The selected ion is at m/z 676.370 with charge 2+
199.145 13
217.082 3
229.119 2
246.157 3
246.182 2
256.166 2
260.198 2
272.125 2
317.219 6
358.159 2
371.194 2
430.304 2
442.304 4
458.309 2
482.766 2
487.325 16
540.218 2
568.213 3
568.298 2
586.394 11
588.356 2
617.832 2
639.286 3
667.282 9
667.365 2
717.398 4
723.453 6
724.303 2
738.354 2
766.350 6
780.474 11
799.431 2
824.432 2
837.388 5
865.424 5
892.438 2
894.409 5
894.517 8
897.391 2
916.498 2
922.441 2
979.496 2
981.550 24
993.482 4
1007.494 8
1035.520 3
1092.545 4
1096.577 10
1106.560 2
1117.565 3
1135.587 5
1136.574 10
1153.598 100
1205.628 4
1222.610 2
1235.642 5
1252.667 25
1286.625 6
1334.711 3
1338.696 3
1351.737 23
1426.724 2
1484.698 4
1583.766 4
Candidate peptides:
* VVGDSNGHVGLGIK, almost certain
Modified residues: none
Intensity explained: 75%
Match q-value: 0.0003
Protein's organism: Saccharomyces cerevisiae
Order not shown by the fragments: none
Peak labels: 1153.598 y12, 1252.667 y13, 981.550 y10, 1351.737 precursor, 487.325 y5, 199.145 b2, 780.474 y8, 586.394 y6, 1136.574 y12-NH3, 1096.577 y11, 894.517 y9, 723.453 y7, 766.350 b8, 317.219 y3, 865.424 b9, 1135.587 y12-H2O, 1235.642 y13-NH3, 1092.545 b12, 1205.628 b13, 1035.520 b11, 738.354 a8, 568.298 y12-H2O²⁺, 256.166 b3, 272.125 internal-VGD, 617.832 y13-H2O²⁺, 667.365 precursor-H2O²⁺, 922.441 b10, 482.766 y10-NH3²⁺, 430.304 y4, 260.198 y2, 371.194 b4

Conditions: The sample was taken from Saccharomyces cerevisiae. The sample: material: affinity pull-down eluate. Digestion of the proteins employed trypsin. Data were collected on Orbitrap Fusion Lumos. The peak lists were processed by MaxQuant, which moves fragments of known charge to their 1+ m/z.